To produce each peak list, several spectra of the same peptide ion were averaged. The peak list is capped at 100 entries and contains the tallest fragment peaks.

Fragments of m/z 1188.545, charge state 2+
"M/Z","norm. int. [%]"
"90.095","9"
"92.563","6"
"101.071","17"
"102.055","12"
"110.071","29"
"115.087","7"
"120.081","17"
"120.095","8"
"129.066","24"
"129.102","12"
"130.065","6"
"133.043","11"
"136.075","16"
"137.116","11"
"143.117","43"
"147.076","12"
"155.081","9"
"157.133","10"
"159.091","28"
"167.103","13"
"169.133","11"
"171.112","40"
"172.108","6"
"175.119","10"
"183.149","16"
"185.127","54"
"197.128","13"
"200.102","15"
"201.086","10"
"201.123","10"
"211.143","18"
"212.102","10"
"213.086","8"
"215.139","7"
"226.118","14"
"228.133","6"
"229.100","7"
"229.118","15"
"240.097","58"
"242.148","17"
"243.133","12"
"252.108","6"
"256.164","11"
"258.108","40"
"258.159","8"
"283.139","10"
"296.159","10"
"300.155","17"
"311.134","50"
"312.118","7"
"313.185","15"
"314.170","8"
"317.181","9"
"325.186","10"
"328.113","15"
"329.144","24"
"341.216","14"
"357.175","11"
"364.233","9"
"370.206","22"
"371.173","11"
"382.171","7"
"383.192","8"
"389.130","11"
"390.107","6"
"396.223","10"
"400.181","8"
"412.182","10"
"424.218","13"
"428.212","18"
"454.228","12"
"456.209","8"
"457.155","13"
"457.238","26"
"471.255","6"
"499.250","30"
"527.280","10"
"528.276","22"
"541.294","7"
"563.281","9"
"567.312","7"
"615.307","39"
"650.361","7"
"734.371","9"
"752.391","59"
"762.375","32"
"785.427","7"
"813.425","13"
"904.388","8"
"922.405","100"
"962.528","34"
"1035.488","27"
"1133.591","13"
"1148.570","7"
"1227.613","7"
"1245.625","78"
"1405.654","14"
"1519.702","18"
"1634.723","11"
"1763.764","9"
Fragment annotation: 101.071 (imm(Q)) | 102.055 (imm(E)) | 120.081 (imm(F)) | 133.043 (imm(C(cam))) | 143.117 (a(2)) | 171.112 (b(2)) | 185.127 (y(1)) | 256.164 (y(2)) | 296.159 (y(3)-NH3) | 300.155 (b(3)) | 311.134 (int(EQA-H2O)) | 313.185 (y(3)) | 314.170 (int(ALE)) | 329.144 (int(EQA)) | 357.175 (int(VEQ)) | 370.206 (y(4)) | 428.212 (b(4)) | 457.238 (y(5)) | 471.255 (a(5)) | 499.250 (b(5)) | 528.276 (y(6)) | 615.307 (y(7)) | 762.375 (y(8)) | 904.388 (y(9)-H2O) | 922.405 (y(9)) | 1035.488 (y(10)) | 1148.570 (y(11)) | 1227.613 (y(12)-H2O) | 1245.625 (y(12))
Ranked matches:
1. AVEQALEDNC[Carboxymethyl]PLIC[Carbamidomethyl]FSASGGAR[Label:13C(6)15N(4)], probability 99%
PTMs: carboxymethylation on C10, carbamidomethylation on C14 and a heavy SILAC label on R22; Chemical formula: C92[13C]6H156N24[15N]4O36S2; Matched intensity: 45%; Protein: Acetyl-coenzyme A carboxylase carboxyl transferase subunit beta (accD, P0A9Q5); Location: 145-166; Species: Escherichia coli

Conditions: Sample from Escherichia coli. Precursor fragmentation: HCD.